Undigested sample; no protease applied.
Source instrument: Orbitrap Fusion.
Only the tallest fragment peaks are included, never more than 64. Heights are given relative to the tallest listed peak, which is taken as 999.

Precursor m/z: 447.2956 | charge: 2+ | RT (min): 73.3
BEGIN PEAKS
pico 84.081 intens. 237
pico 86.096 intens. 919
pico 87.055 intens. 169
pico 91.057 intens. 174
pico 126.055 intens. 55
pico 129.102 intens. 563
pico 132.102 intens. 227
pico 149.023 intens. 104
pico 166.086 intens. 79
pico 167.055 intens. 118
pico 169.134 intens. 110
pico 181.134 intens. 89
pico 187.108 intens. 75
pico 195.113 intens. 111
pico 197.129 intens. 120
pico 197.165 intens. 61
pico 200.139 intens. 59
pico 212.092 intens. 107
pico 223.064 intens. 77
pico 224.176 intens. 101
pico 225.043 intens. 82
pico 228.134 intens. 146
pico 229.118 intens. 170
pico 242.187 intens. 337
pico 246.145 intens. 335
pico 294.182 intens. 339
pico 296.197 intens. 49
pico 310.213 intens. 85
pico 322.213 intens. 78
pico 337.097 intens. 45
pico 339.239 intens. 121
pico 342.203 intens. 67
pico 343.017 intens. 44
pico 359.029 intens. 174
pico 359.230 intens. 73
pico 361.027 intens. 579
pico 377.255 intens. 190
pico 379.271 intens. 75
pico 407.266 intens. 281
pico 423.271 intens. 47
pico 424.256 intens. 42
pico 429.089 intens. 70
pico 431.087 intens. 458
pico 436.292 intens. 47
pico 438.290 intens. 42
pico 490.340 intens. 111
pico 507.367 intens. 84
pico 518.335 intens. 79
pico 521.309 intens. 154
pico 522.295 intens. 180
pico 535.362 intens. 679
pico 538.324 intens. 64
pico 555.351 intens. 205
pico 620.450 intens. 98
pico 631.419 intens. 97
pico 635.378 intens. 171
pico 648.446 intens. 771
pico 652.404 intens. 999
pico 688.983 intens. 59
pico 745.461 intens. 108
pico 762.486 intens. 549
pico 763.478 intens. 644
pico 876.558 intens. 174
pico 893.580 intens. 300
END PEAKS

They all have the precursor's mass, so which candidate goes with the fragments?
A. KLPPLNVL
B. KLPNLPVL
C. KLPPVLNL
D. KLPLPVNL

Best fit: C
The counts of b and y ions that match are 7 for A, 6 for B, 11 for C and 8 for D.

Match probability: 0.99
Ion assignments: 84.081 is imm(K-NH3) | 86.096 is imm(L/I) | 87.055 is imm(N) | 132.102 is y1 | 169.134 is int. PV-CO | 195.113 is int. PP | 197.129 is int. PV | 224.176 is b2-H2O | 228.134 is y2-H2O | 229.118 is y2-NH3 | 242.187 is b2 | 246.145 is y2 | 294.182 is int. PPV | 310.213 is int. PVL | 322.213 is b3-NH3 | 339.239 is b3 | 342.203 is y3-NH3 | 359.230 is y3 | 407.266 is int. LPPV | 424.256 is int. PVLN | 436.292 is b4 | 438.290 is precursor-H2O(2+) | 507.367 is a5 | 518.335 is b5-NH3 | 521.309 is int. PPVLN | 535.362 is b5 | 538.324 is y5-NH3 | 555.351 is y5 | 620.450 is a6 | 631.419 is b6-NH3 | 635.378 is y6-NH3 | 648.446 is b6 | 652.404 is y6 | 745.461 is b7-NH3 | 762.486 is b7 | 893.580 is precursor